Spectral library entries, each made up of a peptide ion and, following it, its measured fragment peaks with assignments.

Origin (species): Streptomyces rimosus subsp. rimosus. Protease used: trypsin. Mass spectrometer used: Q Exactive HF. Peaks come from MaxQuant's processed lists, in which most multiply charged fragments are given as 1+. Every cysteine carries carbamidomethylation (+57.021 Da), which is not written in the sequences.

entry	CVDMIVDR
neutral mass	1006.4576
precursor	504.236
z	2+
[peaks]
989.452 | 5
912.020 | 1
869.523 | 2
847.433 | 7 <y7>
806.401 | 4
795.450 | 15
748.368 | 81 <y6>
731.346 | 2 <y6-NH3>
730.356 | 1 <y6-H2O>
724.409 | 4
692.358 | 1
667.390 | 3
633.340 | 28 <y5>
625.311 | 4
570.336 | 2
502.301 | 16 <y4>
487.314 | 2
487.252 | 3
486.329 | 2
486.264 | 4
461.248 | 3
460.252 | 2
430.173 | 2
389.215 | 14 <y3>
385.261 | 1
383.230 | 1
375.134 | 19 <b3>
372.188 | 3 <y3-NH3>
360.159 | 6 <int DMI>
358.106 | 2
355.235 | 1
334.199 | 4
326.182 | 2
315.203 | 4
300.139 | 2
290.146 | 5 <y2>
288.203 | 2
284.161 | 5
273.121 | 6 <y2-NH3>
272.172 | 2
260.107 | 10 <b2>
247.076 | 5 <int DM>
245.128 | 4
232.112 | 100 <a2>
219.080 | 2 <int DM-CO>
218.150 | 1
215.140 | 2
215.086 | 16
214.102 | 6
213.160 | 9 <int IV>
213.099 | 5
203.103 | 1
201.124 | 3
197.128 | 1
191.088 | 7
187.144 | 2
187.090 | 7
185.165 | 18 <int IV-CO>
185.092 | 1
175.120 | 54 <y1>
173.129 | 8
171.077 | 18
169.097 | 13
167.055 | 1
161.038 | 4
158.093 | 5 <y1-NH3>
157.097 | 2
156.077 | 7
155.081 | 2
147.113 | 5
143.118 | 2
141.103 | 11
136.076 | 12
133.043 | 20 <a1>
130.086 | 5
129.103 | 8
120.081 | 2
116.017 | 2
115.087 | 1
113.071 | 1
112.087 | 3 <imm(R-NH3)>
110.072 | 18
106.044 | 2
104.053 | 2 <imm(M)>
102.055 | 2
101.071 | 3
88.040 | 2 <imm(D)>
86.097 | 29 <imm(L/I)>
84.081 | 4
84.045 | 2
74.061 | 3
72.082 | 18 <imm(V)>
70.066 | 15
Assignment confidence: 99%

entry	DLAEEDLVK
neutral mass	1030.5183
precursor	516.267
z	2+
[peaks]
1014.527 | 3
934.448 | 1
917.482 | 1
847.412 | 1
821.378 | 1
818.417 | 16
803.417 | 32 <y7>
789.447 | 2
732.380 | 11 <y6>
719.347 | 9
714.365 | 2 <y6-H2O>
675.350 | 3
657.313 | 3
603.337 | 7 <y5>
590.307 | 13
561.339 | 4
558.240 | 7 <b5>
546.305 | 1
543.283 | 1
533.287 | 2
530.247 | 5 <a5>
499.291 | 1
487.204 | 2 <int EEDL>
474.294 | 3 <y4>
469.196 | 1
460.289 | 2
445.159 | 5 <int AEED>
441.198 | 2
428.263 | 1
374.121 | 2 <int EED>
359.268 | 3 <y3>
358.162 | 3 <int EDL>
356.110 | 2 <int EED-H2O>
340.152 | 1 <int EDL-H2O>
330.129 | 1 <int AEE>
328.192 | 1
300.155 | 3 <b3>
288.203 | 2
254.148 | 2
246.182 | 8 <y2>
245.078 | 1 <int ED>
244.093 | 1
243.110 | 3
229.119 | 26 <b2>
228.135 | 1
215.139 | 1
213.160 | 12 <int LV>
211.144 | 1
211.109 | 1 <b2-H2O>
201.124 | 100 <a2>
201.089 | 5 <int AE>
200.140 | 1
199.182 | 2
198.087 | 1
191.095 | 1
185.165 | 19 <int LV-CO>
185.129 | 1 <int LA>
184.097 | 1
183.149 | 4
183.113 | 6
175.119 | 7
173.129 | 1
173.093 | 3 <int AE-CO>
159.092 | 3
159.077 | 1
158.093 | 1
157.134 | 2 <int LA-CO>
157.098 | 1
156.103 | 2
147.113 | 10 <y1>
143.118 | 1
141.102 | 3
138.092 | 1
136.076 | 3
130.087 | 4 <y1-NH3>
129.103 | 6 <y1-H2O>
129.066 | 3
120.081 | 2
112.087 | 1
110.072 | 6
104.053 | 2
102.055 | 2 <imm(E)>
101.072 | 5
88.040 | 4 <a1>
87.056 | 5
86.097 | 44 <imm(L/I)>
84.082 | 4 <imm(K-NH3)>
84.045 | 3 <imm(E-H2O)>
74.061 | 2
72.082 | 19 <imm(V)>
Assignment confidence: 99%